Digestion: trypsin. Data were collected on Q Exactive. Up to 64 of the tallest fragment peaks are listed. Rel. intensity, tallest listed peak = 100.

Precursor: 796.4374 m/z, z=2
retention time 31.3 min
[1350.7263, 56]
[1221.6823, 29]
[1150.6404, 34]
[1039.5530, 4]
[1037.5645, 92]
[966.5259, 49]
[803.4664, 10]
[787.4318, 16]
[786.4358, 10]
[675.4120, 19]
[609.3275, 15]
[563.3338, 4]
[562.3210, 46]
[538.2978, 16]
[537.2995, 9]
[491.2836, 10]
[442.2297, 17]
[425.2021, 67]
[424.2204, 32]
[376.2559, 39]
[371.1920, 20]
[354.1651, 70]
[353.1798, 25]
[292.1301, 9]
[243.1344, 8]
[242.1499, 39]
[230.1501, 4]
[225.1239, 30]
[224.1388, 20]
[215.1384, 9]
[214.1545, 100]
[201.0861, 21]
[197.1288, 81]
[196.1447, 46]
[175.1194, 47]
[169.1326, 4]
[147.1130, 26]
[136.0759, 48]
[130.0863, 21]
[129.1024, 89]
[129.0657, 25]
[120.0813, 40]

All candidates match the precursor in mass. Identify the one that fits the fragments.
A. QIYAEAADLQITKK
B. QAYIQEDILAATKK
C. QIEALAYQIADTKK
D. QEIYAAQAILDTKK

It's C: QIEALAYQIADTKK. Looking at matched b and y ions, we get 4 for A, 2 for B, 13 for C and 5 for D.

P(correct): 0.99
Fragment annotation:
m/z 147.1130: y1
m/z 376.2559: y3
m/z 491.2836: y4
m/z 562.3210: y5
m/z 803.4664: y7
m/z 966.5259: y8
m/z 1037.5645: y9
m/z 1150.6404: y10
m/z 1221.6823: y11
m/z 1350.7263: y12
m/z 242.1499: b2
m/z 371.1920: b3
m/z 442.2297: b4
m/z 129.1024: y1-H2O
m/z 130.0863: y1-NH3
m/z 786.4358: y7-NH3
m/z 224.1388: b2-H2O
m/z 225.1239: b2-NH3
m/z 353.1798: b3-H2O
m/z 354.1651: b3-NH3
m/z 424.2204: b4-H2O
m/z 425.2021: b4-NH3
m/z 537.2995: b5-H2O
m/z 609.3275: b6-NH3
m/z 214.1545: a2
m/z 787.4318: parent-H2O++
m/z 201.0861: internal EA
m/z 215.1384: internal IE-CO
m/z 230.1501: internal TK
m/z 243.1344: internal IE
m/z 292.1301: internal YQ
m/z 136.0759: Imm-Y